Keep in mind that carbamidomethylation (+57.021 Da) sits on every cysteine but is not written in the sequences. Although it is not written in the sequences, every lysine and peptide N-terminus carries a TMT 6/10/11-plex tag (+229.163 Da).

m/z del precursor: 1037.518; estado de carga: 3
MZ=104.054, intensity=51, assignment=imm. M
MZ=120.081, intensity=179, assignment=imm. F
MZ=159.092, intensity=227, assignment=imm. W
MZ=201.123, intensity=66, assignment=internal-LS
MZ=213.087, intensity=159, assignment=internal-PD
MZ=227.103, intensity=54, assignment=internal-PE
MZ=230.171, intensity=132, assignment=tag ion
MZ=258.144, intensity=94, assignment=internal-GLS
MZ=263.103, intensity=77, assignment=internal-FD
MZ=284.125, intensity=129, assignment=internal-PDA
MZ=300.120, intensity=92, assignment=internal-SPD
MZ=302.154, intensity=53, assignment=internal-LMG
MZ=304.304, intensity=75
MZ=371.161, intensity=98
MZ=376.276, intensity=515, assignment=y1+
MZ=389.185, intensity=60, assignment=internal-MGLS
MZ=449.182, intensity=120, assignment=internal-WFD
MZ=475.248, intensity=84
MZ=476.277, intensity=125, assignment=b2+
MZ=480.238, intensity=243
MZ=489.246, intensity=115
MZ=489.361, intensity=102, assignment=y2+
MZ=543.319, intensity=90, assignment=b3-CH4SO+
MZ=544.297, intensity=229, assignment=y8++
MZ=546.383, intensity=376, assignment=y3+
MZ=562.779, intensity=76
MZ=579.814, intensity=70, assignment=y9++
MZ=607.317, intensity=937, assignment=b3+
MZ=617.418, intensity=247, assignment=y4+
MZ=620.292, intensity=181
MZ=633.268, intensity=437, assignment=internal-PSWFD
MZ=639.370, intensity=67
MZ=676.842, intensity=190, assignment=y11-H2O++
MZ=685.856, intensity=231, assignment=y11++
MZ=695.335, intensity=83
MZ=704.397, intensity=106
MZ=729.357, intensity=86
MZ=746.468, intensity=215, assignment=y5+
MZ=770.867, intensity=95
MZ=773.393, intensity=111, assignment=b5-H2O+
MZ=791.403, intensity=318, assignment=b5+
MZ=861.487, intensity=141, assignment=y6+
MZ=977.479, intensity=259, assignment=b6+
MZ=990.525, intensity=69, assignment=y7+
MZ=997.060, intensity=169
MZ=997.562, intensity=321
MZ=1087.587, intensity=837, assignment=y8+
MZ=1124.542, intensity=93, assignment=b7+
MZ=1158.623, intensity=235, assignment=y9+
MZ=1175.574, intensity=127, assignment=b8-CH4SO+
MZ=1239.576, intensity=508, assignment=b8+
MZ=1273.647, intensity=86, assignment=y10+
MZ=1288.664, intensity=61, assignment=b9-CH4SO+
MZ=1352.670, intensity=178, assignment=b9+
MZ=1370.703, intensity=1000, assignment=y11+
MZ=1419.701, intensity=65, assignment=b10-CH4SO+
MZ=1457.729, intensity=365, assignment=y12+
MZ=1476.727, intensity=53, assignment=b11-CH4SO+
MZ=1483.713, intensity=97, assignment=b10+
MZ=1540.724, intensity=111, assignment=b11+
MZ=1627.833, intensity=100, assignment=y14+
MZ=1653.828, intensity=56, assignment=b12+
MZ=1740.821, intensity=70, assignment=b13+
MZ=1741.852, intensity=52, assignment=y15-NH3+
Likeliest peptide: M[+15.9949]VMPSWFDLMGLSPDAPEDEAGIK (confident, 98%)
PTMs: oxidation on M1; Elemental formula: C133[13C]8H218N28[15N]2O42S3; Monoisotopic mass: 3109.5216 Da; Matched intensity: 85%; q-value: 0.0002; From protein: Acyl-protein thioesterase 2 (Lypla2, Q9QYL8); Position in protein: 70-93; Species: Rattus norvegicus; Residues whose order the peaks leave open: M1-V2, P4-S5

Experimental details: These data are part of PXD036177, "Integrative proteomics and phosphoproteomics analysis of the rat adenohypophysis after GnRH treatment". Material from Rattus norvegicus was analysed. Proteins were proteolysed with trypsin. Which instrument and fragmentation? Q Exactive HF and HCD.